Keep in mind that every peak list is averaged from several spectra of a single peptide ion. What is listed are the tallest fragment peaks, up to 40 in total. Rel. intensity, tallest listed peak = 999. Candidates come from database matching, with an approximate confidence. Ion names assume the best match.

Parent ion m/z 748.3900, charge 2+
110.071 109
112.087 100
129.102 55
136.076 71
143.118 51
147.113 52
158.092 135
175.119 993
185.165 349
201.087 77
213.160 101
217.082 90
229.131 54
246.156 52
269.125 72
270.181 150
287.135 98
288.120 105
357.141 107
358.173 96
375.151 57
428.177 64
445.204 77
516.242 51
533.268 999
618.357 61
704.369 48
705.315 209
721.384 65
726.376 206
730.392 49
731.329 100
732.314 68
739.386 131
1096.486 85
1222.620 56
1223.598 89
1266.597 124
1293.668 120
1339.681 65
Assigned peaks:
112.087	R-NH3 immonium
158.092	y1-NH3
175.119	y1
185.165	a2
213.160	b2
229.131	y2-NH3
246.156	y2
270.181	b3
618.357	y6
739.386	prec-H2O(2+)
1096.486	y10-NH3
1266.597	y12-NH3
Assignment: VIGITNEEAISTAR with a sodium ion in place of a proton (+21.982 Da); the site is not settled, fairly high, 90%
Organism: Escherichia coli

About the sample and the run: The sample under study is from Escherichia coli. MS2 fragmentation method: HCD.